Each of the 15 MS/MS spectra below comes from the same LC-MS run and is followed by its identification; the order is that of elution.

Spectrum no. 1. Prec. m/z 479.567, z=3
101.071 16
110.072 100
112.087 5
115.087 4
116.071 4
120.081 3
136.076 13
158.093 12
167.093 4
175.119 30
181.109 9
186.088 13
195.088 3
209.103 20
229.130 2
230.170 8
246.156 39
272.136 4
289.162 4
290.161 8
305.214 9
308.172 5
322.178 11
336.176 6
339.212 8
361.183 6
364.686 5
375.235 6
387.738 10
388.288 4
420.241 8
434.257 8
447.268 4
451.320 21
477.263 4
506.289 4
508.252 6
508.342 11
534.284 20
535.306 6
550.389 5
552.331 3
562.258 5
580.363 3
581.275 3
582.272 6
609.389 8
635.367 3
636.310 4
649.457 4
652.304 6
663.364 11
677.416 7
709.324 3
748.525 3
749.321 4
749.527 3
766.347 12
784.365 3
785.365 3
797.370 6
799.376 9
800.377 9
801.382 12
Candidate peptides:
- [TMTpro]-N[Deamidated]GGHGFTGDRN [near certain, 99%]
PTMs: a TMTpro tag on the N-terminus and deamidation on N1
Stretches of unproven order: T7-D9, R10-N11
Assigned peaks:
110.072 immonium H
112.087 immonium R-NH3
120.081 immonium F
272.136 y_2-NH3
289.162 y_2
305.214 cleaved tag
336.176 b_4²⁺
364.686 b_5²⁺
420.241 b_1
477.263 b_2
506.289 a_3
508.252 b_8-H2O²⁺
534.284 b_3
562.258 y_5
709.324 y_6
749.321 y_7-NH3
766.347 y_7

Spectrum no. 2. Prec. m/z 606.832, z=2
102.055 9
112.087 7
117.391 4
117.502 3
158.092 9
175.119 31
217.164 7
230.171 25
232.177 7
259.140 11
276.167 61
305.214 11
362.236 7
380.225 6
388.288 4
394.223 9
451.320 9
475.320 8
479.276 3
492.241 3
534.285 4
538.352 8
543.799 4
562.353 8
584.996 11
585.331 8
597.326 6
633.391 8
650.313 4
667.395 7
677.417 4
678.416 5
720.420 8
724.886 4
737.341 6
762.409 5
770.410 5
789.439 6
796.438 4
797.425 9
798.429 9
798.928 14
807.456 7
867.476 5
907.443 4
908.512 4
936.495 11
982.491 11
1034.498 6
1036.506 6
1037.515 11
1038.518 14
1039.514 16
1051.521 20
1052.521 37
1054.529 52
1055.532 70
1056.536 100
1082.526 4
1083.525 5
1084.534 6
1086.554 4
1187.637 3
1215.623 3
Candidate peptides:
- [TMTpro]-GLSASSETR at M+1 [near certain, 99%]
PTMs: a TMTpro tag on the N-terminus
Stretches of unproven order: none
Assigned peaks:
102.055 immonium E
112.087 immonium R-NH3
158.092 y_1-NH3
175.119 y_1
259.140 y_2-NH3
276.167 y_2
305.214 cleaved tag
362.236 b_1
475.320 b_2
492.241 y_4
562.353 b_3
597.326 p-H2O²⁺
633.391 b_4
650.313 y_6
720.420 b_5
737.341 y_7
789.439 b_6-H2O
807.456 b_6
936.495 b_7

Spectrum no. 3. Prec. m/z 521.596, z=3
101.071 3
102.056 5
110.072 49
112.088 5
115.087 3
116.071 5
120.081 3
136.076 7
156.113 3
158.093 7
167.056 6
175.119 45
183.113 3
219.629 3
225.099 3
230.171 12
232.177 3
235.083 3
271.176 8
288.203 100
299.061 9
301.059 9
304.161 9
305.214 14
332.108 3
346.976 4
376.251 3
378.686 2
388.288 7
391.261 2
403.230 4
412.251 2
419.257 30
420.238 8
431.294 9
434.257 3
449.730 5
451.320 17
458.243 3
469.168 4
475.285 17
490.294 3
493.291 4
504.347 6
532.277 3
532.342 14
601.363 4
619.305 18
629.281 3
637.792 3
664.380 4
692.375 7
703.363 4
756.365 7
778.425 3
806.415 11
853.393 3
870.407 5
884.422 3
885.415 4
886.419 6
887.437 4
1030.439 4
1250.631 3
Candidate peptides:
- [TMTpro]-NLC[Carbamidomethyl]NHSEDIR at M+1 [near certain, 99%]
PTMs: a TMTpro tag on the N-terminus and carbamidomethylation on C3
Stretches of unproven order: none
Assigned peaks:
102.056 immonium E
110.072 immonium H
112.088 immonium R-NH3
158.093 y_1-NH3
175.119 y_1
225.099 internal HS
271.176 y_2-NH3
288.203 y_2
305.214 cleaved tag
332.108 internal SED
378.686 y_6²⁺
391.261 a_1
403.230 y_3
419.257 b_1
469.168 internal HSED
504.347 a_2
532.277 y_4
532.342 b_2
619.305 y_5
629.281 b_8-NH3²⁺
637.792 b_8²⁺
664.380 a_3
692.375 b_3
756.365 y_6
778.425 a_4
806.415 b_4
870.407 y_7
1030.439 y_8

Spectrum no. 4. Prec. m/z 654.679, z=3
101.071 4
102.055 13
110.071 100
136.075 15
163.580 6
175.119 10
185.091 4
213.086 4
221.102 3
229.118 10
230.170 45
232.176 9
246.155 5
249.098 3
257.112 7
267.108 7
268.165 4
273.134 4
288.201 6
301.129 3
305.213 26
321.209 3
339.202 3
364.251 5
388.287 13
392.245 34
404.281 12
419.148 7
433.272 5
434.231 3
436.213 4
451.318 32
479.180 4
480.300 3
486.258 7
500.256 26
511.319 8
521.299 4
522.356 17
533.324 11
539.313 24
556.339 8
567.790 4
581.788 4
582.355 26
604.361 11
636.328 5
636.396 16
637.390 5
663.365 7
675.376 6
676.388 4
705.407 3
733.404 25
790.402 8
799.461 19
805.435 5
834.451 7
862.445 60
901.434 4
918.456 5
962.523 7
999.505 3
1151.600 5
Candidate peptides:
- [TMTpro]-VEAEEHYYNAK[TMTpro] at M+1 [near certain, 99%]
PTMs: a TMTpro tag on the N-terminus and a TMTpro tag on K11
Stretches of unproven order: none
Assigned peaks:
102.055 immonium E
110.071 immonium H
136.075 immonium Y
249.098 internal EH-H2O
267.108 internal EH
273.134 internal HY-CO
301.129 internal HY
305.213 cleaved tag
404.281 b_1
451.318 y_1
500.256 b_6²⁺
522.356 y_2
533.324 b_2
581.788 b_7²⁺
604.361 b_3
636.396 y_3
705.407 a_4
733.404 b_4
799.461 y_4
834.451 a_5
862.445 b_5
962.523 y_5
999.505 b_6

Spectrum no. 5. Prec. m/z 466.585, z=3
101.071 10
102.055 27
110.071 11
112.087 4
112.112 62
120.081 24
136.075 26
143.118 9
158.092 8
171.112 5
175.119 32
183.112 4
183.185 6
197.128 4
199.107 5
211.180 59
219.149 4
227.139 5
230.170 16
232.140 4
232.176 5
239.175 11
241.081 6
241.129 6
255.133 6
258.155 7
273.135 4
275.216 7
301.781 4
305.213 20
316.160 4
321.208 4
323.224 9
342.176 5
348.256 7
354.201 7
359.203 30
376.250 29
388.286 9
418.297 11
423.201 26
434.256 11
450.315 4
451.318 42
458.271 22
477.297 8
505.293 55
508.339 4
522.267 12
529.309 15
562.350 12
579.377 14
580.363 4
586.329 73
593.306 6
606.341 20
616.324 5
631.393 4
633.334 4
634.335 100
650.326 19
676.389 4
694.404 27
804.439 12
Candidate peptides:
- [TMTpro]-AEELGAVTM[Oxidation]R at M+1 [near certain, 99%]
PTMs: a TMTpro tag on the N-terminus and oxidation on M9
Stretches of unproven order: T8-M9
Assigned peaks:
102.055 immonium E
112.087 immonium R-NH3
158.092 y_1-NH3
175.119 y_1
258.155 y_2-CH4SO
305.213 cleaved tag
348.256 a_1
359.203 y_3-CH4SO
376.250 b_1
423.201 y_3
458.271 y_4-CH4SO
477.297 a_2
505.293 b_2
522.267 y_4
529.309 y_5-CH4SO
586.329 y_6-CH4SO
593.306 y_5
606.341 a_3
616.324 b_3-H2O
634.335 b_3
650.326 y_6
804.439 b_5

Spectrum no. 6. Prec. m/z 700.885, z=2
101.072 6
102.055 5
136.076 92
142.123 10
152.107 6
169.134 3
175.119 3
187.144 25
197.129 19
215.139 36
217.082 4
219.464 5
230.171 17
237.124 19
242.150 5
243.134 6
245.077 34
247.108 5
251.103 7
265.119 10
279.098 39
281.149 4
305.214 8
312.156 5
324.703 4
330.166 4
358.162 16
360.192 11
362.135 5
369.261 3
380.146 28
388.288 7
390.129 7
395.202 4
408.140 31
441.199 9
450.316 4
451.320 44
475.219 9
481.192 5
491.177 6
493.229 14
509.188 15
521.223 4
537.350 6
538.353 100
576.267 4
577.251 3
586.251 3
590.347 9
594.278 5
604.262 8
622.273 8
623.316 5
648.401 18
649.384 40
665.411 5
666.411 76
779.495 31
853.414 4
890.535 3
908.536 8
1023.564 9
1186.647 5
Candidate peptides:
- LTYDEIQSK[TMTpro] [near certain, 99%]
PTMs: a TMTpro tag on K9
Stretches of unproven order: L1-T2
Assigned peaks:
101.072 immonium Q
102.055 immonium E
136.076 immonium Y
187.144 a_2
197.129 b_2-H2O
215.139 b_2
217.082 internal DE-CO
237.124 internal TY-CO
242.150 internal IQ
243.134 internal EI
245.077 internal DE
247.108 internal TY-H2O
251.103 internal YD-CO
265.119 internal TY
279.098 internal YD
305.214 cleaved tag
358.162 internal DEI
360.192 b_3-H2O
362.135 internal TYD-H2O
380.146 internal TYD
390.129 internal YDE-H2O
408.140 internal YDE
451.320 y_1
475.219 b_4-H2O
493.229 b_4
509.188 internal TYDE
521.223 internal YDEI
538.353 y_2
594.278 a_5
604.262 b_5-H2O
622.273 b_5
648.401 y_3-H2O
649.384 y_3-NH3
666.411 y_3
779.495 y_4
890.535 y_5-H2O
908.536 y_5
1023.564 y_6

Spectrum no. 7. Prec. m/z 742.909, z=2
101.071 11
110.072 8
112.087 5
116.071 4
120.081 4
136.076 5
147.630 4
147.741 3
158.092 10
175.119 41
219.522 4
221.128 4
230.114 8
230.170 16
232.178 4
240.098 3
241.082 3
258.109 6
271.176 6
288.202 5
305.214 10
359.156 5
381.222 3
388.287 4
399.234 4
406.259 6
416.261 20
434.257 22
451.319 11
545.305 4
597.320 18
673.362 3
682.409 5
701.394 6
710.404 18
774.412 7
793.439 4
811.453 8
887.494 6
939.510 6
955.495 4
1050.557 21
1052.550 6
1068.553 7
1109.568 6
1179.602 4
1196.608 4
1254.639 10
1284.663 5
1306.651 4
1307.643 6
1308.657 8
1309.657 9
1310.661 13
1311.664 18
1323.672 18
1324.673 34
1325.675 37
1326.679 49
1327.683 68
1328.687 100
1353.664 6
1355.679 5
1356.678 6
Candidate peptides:
- [TMTpro]-EYITQEQLR at M+1 [near certain, 99%]
PTMs: a TMTpro tag on the N-terminus
Stretches of unproven order: none
Assigned peaks:
101.071 immonium Q
112.087 immonium R-NH3
136.076 immonium Y
158.092 y_1-NH3
175.119 y_1
271.176 y_2-NH3
288.202 y_2
305.214 cleaved tag
359.156 internal TQE
399.234 y_3-NH3
406.259 a_1
416.261 y_3
434.257 b_1
545.305 y_4
597.320 b_2
673.362 y_5
682.409 a_3
710.404 b_3
774.412 y_6
793.439 b_4-H2O
811.453 b_4
887.494 y_7
939.510 b_5
1050.557 y_8
1068.553 b_6
1196.608 b_7

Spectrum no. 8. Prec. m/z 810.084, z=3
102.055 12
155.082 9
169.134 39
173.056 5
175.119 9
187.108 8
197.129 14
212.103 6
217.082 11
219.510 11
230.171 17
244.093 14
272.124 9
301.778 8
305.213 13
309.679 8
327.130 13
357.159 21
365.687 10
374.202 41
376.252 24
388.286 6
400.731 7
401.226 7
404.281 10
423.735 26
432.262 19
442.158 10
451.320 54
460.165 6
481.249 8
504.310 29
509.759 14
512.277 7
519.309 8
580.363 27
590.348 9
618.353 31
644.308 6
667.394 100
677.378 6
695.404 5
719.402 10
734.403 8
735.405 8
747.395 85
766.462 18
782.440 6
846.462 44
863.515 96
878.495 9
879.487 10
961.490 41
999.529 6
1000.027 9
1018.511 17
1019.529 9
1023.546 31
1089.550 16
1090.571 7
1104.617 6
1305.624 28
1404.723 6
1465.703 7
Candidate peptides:
- [TMTpro]-AQNEVDGATDVC[Carbamidomethyl]PVSEK[TMTpro] at M+1 [near certain, 99%]
PTMs: a TMTpro tag on the N-terminus, carbamidomethylation on C12 and a TMTpro tag on K17
Stretches of unproven order: T9-D10
Assigned peaks:
102.055 immonium E
169.134 internal PV-CO
173.056 internal DG
187.108 internal VS
197.129 internal PV
217.082 internal TD
244.093 internal NE
272.124 internal VDG
305.213 cleaved tag
357.159 internal VC[Carbamidomethyl]P
376.252 b_1
432.262 y_5²⁺
451.320 y_1
504.310 b_2
512.277 y_6²⁺
580.363 y_2
618.353 b_3
667.394 y_3
719.402 a_4
747.395 b_4
766.462 y_4
846.462 b_5
863.515 y_5
961.490 b_6
1018.511 b_7
1023.546 y_6
1089.550 b_8
1305.624 b_10

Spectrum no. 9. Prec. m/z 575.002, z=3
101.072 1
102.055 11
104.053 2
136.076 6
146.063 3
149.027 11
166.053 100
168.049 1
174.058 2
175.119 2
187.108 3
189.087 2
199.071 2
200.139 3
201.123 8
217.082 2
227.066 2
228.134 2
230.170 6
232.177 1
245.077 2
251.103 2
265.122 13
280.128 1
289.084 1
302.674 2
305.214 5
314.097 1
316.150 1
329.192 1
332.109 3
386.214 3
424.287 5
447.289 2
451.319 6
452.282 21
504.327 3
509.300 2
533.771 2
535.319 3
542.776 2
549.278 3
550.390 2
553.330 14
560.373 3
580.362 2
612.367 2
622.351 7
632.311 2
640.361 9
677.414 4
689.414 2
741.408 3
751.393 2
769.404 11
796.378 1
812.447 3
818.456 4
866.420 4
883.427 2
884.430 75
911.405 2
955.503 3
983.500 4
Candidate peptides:
- [TMTpro]-AAIEEVQPEK[TMTpro] at M+1 [very likely, 85%]
- anything else [long shot, 15%]
PTMs: a TMTpro tag on the N-terminus and a TMTpro tag on K10
Stretches of unproven order: A1-A2, V6-Q7
Assigned peaks:
101.072 immonium Q
102.055 immonium E
305.214 cleaved tag
447.289 b_2
451.319 y_1
560.373 b_3
580.362 y_2
677.414 y_3
689.414 b_4
818.456 b_5

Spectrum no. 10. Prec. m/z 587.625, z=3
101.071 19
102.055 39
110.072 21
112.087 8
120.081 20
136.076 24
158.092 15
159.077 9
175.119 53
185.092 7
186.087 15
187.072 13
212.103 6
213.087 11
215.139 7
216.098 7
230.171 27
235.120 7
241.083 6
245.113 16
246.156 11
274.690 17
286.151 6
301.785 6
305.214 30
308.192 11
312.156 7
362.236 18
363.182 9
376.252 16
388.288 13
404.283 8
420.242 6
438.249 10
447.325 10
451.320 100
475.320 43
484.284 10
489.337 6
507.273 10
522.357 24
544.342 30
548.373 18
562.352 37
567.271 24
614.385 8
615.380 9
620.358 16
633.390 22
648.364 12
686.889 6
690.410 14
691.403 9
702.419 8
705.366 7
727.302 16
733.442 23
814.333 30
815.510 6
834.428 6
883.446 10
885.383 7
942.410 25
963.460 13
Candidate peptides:
- [TMTpro]-GISAGQGASC[Carbamidomethyl]GFGMR at M+1 [near certain, 99%]
PTMs: a TMTpro tag on the N-terminus and carbamidomethylation on C10
Protein: Large ribosomal subunit protein uL15c (RPL15, P25873)
Stretches of unproven order: Q6-A8, G11-F12, G13-M14
Assigned peaks:
101.071 immonium Q
112.087 immonium R-NH3
120.081 immonium F
158.092 y_1-NH3
175.119 y_1
216.098 internal SAG
305.214 cleaved tag
362.236 b_1
363.182 y_3
447.325 a_2
475.320 b_2
544.342 b_3-H2O
562.352 b_3
567.271 y_5
615.380 b_4-H2O
633.390 b_4
690.410 b_5
727.302 y_6
814.333 y_7

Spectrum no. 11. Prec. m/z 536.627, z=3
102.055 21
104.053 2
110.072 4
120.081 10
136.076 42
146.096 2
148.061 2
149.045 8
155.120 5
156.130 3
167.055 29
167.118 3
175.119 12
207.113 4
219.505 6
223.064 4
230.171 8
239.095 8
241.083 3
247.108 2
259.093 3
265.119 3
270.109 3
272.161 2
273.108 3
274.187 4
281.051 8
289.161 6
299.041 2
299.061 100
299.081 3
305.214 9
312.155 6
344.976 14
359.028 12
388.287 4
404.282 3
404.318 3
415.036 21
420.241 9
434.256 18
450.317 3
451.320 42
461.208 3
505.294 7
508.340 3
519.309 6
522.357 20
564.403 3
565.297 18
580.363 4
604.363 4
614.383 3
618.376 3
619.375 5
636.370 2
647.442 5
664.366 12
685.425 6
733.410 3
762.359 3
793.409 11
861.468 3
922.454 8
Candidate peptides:
- [TMTpro]-EMVEEYAK[TMTpro] at M+1 [near certain, 99%]
PTMs: a TMTpro tag on the N-terminus and a TMTpro tag on K8
Stretches of unproven order: none
Assigned peaks:
102.055 immonium E
104.053 immonium M
136.076 immonium Y
305.214 cleaved tag
434.256 b_1
451.320 y_1
522.357 y_2
565.297 b_2
636.370 a_3
664.366 b_3
685.425 y_3
793.409 b_4
922.454 b_5

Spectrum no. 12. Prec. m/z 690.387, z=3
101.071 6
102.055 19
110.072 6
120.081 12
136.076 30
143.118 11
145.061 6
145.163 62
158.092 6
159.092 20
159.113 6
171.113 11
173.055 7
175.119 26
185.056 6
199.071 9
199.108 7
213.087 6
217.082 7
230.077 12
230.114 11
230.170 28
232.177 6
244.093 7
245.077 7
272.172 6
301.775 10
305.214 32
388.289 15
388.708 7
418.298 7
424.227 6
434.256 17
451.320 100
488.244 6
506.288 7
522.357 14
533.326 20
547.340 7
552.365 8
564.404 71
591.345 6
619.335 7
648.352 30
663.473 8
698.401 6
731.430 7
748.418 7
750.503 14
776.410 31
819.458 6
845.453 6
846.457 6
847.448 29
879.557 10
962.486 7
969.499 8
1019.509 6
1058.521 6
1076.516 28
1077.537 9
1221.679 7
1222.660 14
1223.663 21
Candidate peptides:
- [TMTpro]-EVDQAN[Deamidated]GGIESVIK[TMTpro] at M+1 [very likely, 90%]
PTMs: a TMTpro tag on the N-terminus, deamidation on N6 and a TMTpro tag on K14
Stretches of unproven order: N6-G8, I9-E10
Assigned peaks:
101.071 immonium Q
102.055 immonium E
143.118 internal GI-CO
145.061 internal N[Deamidated]G-CO
171.113 internal GI
173.055 internal N[Deamidated]G
199.071 internal ES-H2O
217.082 internal ES
230.077 internal N[Deamidated]GG
244.093 internal DQ
305.214 cleaved tag
434.256 b_1
451.320 y_1
533.326 b_2
564.404 y_2
648.352 b_3
663.473 y_3
748.418 a_4
750.503 y_4
776.410 b_4
819.458 a_5
847.448 b_5
1076.516 b_8

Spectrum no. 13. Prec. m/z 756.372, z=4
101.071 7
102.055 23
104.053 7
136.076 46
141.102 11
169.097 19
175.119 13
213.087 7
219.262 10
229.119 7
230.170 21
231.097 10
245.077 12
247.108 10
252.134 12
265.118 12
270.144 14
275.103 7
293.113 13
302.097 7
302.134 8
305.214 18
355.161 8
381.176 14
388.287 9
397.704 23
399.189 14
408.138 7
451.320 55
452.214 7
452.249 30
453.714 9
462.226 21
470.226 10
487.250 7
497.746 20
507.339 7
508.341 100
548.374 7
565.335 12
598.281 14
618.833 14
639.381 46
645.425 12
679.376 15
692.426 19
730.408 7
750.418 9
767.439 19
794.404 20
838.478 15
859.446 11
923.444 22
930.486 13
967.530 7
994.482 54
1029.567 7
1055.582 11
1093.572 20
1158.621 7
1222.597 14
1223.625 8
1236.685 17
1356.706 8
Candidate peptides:
- [TMTpro]-M[Oxidation]LNDEAVEYEDGVPATEAQMGK[TMTpro] at M+1 [near certain, 99%]
PTMs: a TMTpro tag on the N-terminus, oxidation on M1 and a TMTpro tag on K22
Stretches of unproven order: V7-E8, Y9-V13, P14-E17
Assigned peaks:
101.071 immonium Q
102.055 immonium E
104.053 immonium M
136.076 immonium Y
141.102 internal PA-CO
169.097 internal PA
213.087 internal TE-H2O
229.119 internal VE
231.097 internal TE
245.077 internal DE
252.134 internal PAT-H2O
265.118 internal EY-CO
270.144 internal PAT
275.103 internal EY-H2O
293.113 internal EY
302.097 internal EDG
302.134 internal ATE
305.214 cleaved tag
399.189 internal PATE
408.138 internal YED
451.320 y_1
452.249 b_1
470.226 internal PATEA
508.341 y_2
565.335 b_2
598.281 internal PATEAQ
618.833 y_9²⁺
639.381 y_3
679.376 b_3
730.408 b_4-CH4SO
750.418 y_4-NH3
767.439 y_4
794.404 b_4
838.478 y_5
859.446 b_5-CH4SO
923.444 b_5
930.486 b_6-CH4SO
994.482 b_6
1222.597 b_8

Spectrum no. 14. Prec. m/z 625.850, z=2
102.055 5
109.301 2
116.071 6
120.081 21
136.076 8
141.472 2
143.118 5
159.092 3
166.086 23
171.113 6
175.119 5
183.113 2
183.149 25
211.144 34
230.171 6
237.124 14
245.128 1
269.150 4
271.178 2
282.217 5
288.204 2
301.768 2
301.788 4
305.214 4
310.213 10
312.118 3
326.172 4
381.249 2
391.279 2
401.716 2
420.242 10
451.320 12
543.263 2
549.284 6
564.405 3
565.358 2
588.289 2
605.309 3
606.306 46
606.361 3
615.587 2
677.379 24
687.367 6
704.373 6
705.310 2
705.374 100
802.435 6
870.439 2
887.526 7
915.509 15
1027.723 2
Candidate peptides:
- [TMTpro]-DEGVPLVAF [near certain, 99%]
PTMs: a TMTpro tag on the N-terminus
Stretches of unproven order: P5-L6
Assigned peaks:
102.055 immonium E
120.081 immonium F
143.118 internal VA-CO
166.086 y_1
171.113 internal VA
183.149 internal PL-CO
211.144 internal PL
237.124 y_2
305.214 cleaved tag
310.213 internal VPL
381.249 internal PLVA
420.242 b_1
549.284 b_2
606.306 b_3
677.379 a_4
687.367 b_4-H2O
705.374 b_4
915.509 b_6

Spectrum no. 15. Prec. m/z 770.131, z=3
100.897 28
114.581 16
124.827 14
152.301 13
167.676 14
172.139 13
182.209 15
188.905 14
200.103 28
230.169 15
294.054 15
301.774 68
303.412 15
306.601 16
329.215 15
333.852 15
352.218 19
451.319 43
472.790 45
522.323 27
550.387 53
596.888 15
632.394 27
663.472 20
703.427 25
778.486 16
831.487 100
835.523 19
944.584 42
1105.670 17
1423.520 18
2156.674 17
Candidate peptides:
- [TMTpro]-DIVAQIVSASIAGDIVK[TMTpro] at M+1 [near certain, 99%]
PTMs: a TMTpro tag on the N-terminus and a TMTpro tag on K17
Stretches of unproven order: D1-V3, I6-A12, G13-D14
Assigned peaks:
200.103 internal AQ
451.319 y_1
550.387 y_2
632.394 b_3
663.472 y_3
703.427 b_4
831.487 b_5
835.523 y_5

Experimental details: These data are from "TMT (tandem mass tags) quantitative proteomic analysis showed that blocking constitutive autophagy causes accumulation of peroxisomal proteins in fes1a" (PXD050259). Taxon: Arabidopsis thaliana. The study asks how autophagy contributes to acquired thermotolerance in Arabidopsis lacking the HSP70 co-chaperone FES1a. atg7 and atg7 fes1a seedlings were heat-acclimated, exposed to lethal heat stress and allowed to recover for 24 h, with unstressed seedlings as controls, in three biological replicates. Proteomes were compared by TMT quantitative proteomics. Sample conditions: material: seedlings; medium: MS solid medium. The peptides result from digestion with trypsin. The mass spectrometer used was Q Exactive HF, with HCD as the fragmentation method.